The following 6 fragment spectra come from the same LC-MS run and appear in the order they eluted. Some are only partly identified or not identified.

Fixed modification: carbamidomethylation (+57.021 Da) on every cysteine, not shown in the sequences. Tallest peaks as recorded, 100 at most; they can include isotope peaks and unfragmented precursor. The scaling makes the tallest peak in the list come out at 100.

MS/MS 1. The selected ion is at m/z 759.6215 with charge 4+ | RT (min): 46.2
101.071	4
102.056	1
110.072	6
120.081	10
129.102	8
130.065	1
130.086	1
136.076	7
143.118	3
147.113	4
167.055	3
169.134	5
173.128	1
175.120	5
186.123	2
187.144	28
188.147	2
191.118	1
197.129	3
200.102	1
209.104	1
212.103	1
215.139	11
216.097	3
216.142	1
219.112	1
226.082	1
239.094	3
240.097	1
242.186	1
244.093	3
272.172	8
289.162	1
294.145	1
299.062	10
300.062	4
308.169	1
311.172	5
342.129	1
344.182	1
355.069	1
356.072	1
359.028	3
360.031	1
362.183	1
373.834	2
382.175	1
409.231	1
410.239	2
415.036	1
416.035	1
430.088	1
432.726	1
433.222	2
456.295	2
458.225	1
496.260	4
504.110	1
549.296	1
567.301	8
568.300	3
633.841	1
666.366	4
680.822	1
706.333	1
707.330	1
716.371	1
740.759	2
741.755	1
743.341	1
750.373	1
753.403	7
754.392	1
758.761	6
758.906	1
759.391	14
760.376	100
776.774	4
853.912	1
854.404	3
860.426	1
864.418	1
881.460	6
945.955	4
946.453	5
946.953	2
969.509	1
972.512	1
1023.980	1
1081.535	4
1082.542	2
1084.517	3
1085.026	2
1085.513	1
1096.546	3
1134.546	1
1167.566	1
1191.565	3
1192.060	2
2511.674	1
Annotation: y1 175.12, y2 272.17, y3 409.23, y4 496.26, y5 567.30, y6 666.37, y7 753.40, y8 881.46, y10 1096.55, y16++ 853.91, y18++ 945.96, y20++ 1084.52, b2 215.14, b3 344.18, b4 458.23, y5-H2O 549.30, y8-NH3++ 432.73, b2-H2O 197.13, b7-H2O 750.37, a2 187.14, int(NP) 212.10, int(SQ) 216.10, int(EN-H2O) 226.08, int(EN) 244.09, int(NPV) 311.17, int(PVNV) 410.24, imm. Q 101.07, imm. E 102.06, imm. H 110.07, imm. Y 136.08, a2 isotope 188.15, b2 isotope 216.14, y5 isotope 568.30, y18++ isotope 946.45, y18++ 2nd isotope 946.95, y20++ isotope 1085.03
Suggested sequence: TLENPVNVYNPSHSDSLASQQSVASHPR selected as M+1
Match probability: 80%
Other possibilities: none close

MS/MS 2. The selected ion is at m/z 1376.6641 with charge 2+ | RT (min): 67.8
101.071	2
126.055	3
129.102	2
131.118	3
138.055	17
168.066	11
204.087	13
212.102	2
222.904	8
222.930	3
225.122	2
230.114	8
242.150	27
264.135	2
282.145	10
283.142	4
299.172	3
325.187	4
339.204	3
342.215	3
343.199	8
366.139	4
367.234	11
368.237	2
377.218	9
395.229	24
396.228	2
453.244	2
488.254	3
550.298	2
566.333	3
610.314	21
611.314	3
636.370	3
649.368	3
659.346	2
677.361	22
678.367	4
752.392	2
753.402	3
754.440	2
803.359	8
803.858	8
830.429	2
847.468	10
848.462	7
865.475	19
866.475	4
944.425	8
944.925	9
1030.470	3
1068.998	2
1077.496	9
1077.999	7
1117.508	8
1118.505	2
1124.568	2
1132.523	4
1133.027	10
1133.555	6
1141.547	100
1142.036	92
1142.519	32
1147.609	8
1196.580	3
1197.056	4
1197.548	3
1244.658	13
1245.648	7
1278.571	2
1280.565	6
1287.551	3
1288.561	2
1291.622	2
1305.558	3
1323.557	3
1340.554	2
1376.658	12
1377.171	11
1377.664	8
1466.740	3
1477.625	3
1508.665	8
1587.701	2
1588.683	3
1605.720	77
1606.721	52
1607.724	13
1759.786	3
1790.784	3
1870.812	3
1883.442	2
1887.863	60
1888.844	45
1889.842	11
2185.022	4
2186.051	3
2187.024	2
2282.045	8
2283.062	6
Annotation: y4 610.31, y8 1030.47, y9 1117.51, y10 1280.57, y12 1508.67, y13 1605.72, y13++ 803.36, y15 1790.78, y16 1887.86, y16++ 944.43, y19 2185.02, y20 2282.05, y20++ 1141.55, b2 242.15, b3 343.20, b7 752.39, b8 865.48, b11 1147.61, b12 1244.66, y1-H2O 129.10, y13-H2O 1587.70, y13-NH3 1588.68, y16-NH3 1870.81, y20-H2O++ 1132.52, y20-NH3++ 1133.03, y21-H2O++ 1196.58, y21-NH3++ 1197.06, b2-NH3 225.12, b3-H2O 325.19, b4-H2O 453.24, b5-H2O 550.30, b8-H2O 847.47, prec++ 1376.66, int(QT-H2O) 212.10, int(QT) 230.11, int(PPS-H2O) 264.14, int(PPS) 282.15, int(PGQ) 283.14, int(PPSL) 395.23, imm. Q 101.07, y4 isotope 611.31, y13++ isotope 803.86, b8 isotope 866.48, y16++ isotope 944.93, y9 isotope 1118.51, y21-NH3++ isotope 1197.55, prec++ isotope 1377.17, prec++ 2nd isotope 1377.66, y13 isotope 1606.72, y13 2nd isotope 1607.72, y20 isotope 2283.06
Suggested sequence: LQTQPPSLPGQPPMYSGTFDCFRK
Match probability: 99%
Other possibilities: none close
Monoisotopic mass: 2751.3149 Da
Explained intensity: 61%
Bond coverage: 13 of 23
Taxon: Homo sapiens

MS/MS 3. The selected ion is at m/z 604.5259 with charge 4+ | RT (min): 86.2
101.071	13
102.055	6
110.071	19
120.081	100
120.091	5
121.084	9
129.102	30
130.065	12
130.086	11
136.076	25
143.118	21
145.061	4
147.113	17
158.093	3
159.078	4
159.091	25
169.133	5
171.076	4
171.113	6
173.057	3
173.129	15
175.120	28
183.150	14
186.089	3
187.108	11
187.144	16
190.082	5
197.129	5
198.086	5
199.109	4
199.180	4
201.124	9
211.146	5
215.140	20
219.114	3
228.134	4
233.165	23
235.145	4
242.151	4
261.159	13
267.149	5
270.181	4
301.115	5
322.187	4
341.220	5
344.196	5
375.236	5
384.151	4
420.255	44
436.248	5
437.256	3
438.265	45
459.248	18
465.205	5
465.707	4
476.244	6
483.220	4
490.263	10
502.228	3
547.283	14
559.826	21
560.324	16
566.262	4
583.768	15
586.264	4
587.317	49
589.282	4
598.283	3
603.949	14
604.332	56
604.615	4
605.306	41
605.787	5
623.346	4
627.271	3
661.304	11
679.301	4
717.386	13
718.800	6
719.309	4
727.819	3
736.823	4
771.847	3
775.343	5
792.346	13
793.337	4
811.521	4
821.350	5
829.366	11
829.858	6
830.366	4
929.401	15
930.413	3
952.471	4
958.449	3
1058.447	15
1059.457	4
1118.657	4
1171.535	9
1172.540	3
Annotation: y1 175.12, y2 322.19, y3 459.25, y5 661.30, y6 792.35, y7 929.40, y7++ 465.21, y8 1058.45, y9 1171.54, y9++ 586.26, y10++ 679.30, y12++ 771.85, y13++ 829.37, b2 173.06, b3 301.12, y1-NH3 158.09, y11-NH3++ 727.82, b4-H2O 384.15, b5-H2O 483.22, b7-H2O 627.27, a2 145.06, imm. Q 101.07, imm. E 102.06, imm. H 110.07, imm. F 120.08, imm. W 159.09, imm. F isotope 121.08, y7++ isotope 465.71, y8 isotope 1059.46, y9 isotope 1172.54
Suggested sequence: N[Deamidated]GQTVSGLDANWLEHMSDHFR
Match probability: 98%
Other possibilities: none close
Monoisotopic mass: 2414.0710 Da
Explained intensity: 32%
Bond coverage: 13 of 20
Taxon: Homo sapiens

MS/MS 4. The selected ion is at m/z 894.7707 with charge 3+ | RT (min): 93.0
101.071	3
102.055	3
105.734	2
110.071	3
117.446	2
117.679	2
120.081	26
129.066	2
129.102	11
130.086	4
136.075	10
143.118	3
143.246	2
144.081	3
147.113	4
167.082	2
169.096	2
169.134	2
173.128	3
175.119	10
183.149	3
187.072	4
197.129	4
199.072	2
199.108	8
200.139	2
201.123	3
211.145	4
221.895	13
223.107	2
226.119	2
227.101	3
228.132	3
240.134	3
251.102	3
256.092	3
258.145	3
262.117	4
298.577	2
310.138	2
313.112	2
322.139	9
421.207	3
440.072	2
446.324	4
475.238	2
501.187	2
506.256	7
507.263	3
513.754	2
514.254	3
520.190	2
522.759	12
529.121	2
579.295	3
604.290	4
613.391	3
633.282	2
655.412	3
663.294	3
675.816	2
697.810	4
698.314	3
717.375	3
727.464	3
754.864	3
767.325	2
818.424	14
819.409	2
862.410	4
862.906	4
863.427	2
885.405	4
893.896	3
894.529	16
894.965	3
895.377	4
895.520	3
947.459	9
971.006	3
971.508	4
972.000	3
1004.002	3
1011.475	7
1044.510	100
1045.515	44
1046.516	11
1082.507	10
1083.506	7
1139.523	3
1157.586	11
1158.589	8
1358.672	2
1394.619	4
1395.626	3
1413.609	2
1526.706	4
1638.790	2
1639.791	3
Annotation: y1 175.12, y3 475.24, y4 604.29, y5 717.38, y6 818.42, y7 947.46, y8 1044.51, y8++ 522.76, y9 1157.59, y9++ 579.30, b8 1011.48, b9 1082.51, b10 1139.52, b12++ 663.29, b15 1638.79, y8-H2O++ 513.75, y8-NH3++ 514.25, b13-H2O 1394.62, b13-H2O++ 697.81, int(AG) 129.07, int(SL-CO) 173.13, int(LP-CO) 183.15, int(GE) 187.07, int(PE-CO) 199.11, int(SL) 201.12, int(LP) 211.15, int(PE) 227.10, imm. Q 101.07, imm. E 102.06, imm. H 110.07, imm. F 120.08, b13-H2O++ isotope 698.31, y8 isotope 1045.52, y8 2nd isotope 1046.52, b9 isotope 1083.51, y9 isotope 1158.59, b13-H2O isotope 1395.63, b15 isotope 1639.79
Suggested sequence: FPHLQN[Deamidated]CLAGGESLLPETLENWR
Match probability: 60%
Other possibilities: FPHLQ[Deamidated]NCLAGGESLLPETLENWR (prob. 35%)
Taxon: Homo sapiens

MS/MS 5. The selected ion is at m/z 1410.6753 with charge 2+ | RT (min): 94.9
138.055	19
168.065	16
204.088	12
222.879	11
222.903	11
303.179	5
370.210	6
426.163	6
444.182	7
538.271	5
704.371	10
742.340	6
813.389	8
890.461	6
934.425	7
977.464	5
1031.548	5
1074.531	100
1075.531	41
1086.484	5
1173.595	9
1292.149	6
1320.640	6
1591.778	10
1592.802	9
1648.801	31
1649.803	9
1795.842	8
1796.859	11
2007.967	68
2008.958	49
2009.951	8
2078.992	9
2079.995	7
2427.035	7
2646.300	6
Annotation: y3 303.18, y8 704.37, y9 890.46, y10 977.46, y11 1074.53, y12 1173.60, y16 1591.78, y17 1648.80, y18 1795.84, y20 2007.97, y21 2078.99, b3 370.21, b6 742.34, b7 813.39, b5-H2O 538.27, y11 isotope 1075.53, y17 isotope 1649.80, y18 isotope 1796.86, y20 isotope 2008.96, y20 2nd isotope 2009.95, y21 isotope 2080.00
Suggested sequence: LQQADWAPDFGPSSFVPSWGATATGAR
Match probability: 90%
Other possibilities: none close
Monoisotopic mass: 2819.3303 Da
Explained intensity: 76%
Bond coverage: 12 of 26
Taxon: Homo sapiens

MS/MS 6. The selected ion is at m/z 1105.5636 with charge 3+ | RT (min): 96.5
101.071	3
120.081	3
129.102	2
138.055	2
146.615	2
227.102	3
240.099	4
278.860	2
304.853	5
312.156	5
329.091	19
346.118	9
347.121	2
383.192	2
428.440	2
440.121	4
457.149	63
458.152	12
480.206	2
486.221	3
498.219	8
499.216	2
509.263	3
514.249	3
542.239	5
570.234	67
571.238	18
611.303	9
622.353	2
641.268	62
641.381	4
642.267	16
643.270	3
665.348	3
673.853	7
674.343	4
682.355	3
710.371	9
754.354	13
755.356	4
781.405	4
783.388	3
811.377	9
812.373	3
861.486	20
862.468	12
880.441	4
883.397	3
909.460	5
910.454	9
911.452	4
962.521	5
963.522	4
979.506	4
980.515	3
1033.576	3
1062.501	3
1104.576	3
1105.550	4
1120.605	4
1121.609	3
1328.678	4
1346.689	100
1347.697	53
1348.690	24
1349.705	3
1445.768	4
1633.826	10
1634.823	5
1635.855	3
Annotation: y5 509.26, y6 622.35, y9 861.49, y10 962.52, y11 1033.58, y12 1120.61, y14 1346.69, y14++ 673.85, y15 1445.77, y17 1633.83, y27++ 1328.68, b3 346.12, y1-H2O 129.10, y14-NH3++ 665.35, b3-NH3 329.09, b4-NH3 457.15, b5-NH3 570.23, b6-NH3 641.27, b7-NH3 754.35, b8-NH3 883.40, int(PE) 227.10, int(PVD) 312.16, int(APVD) 383.19, int(PESAT) 486.22, int(PVDAD) 498.22, int(PVDADL) 611.30, imm. Q 101.07, b3 isotope 347.12, b4-NH3 isotope 458.15, b5-NH3 isotope 571.24, b6-NH3 isotope 642.27, b6-NH3 2nd isotope 643.27, b7-NH3 isotope 755.36, y10 isotope 963.52, y12 isotope 1121.61, y14 isotope 1347.70, y14 2nd isotope 1348.69, y14 3rd isotope 1349.71, y17 isotope 1634.82
Suggested sequence: CGQQLAIEAPVDADLVSTVPESATPAALAYAGK selected as M+1
Match probability: 90%
Other possibilities: none close
Monoisotopic mass: 3312.6548 Da
Explained intensity: 82%
Bond coverage: 11 of 32
Taxon: Homo sapiens

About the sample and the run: Source species: Homo sapiens. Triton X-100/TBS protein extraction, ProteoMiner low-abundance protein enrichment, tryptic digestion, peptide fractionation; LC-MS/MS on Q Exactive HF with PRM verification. The sample: material: liver tissue; method: LC-MS/MS, Q Exactive HF. Protease: trypsin. Frag. method: HCD.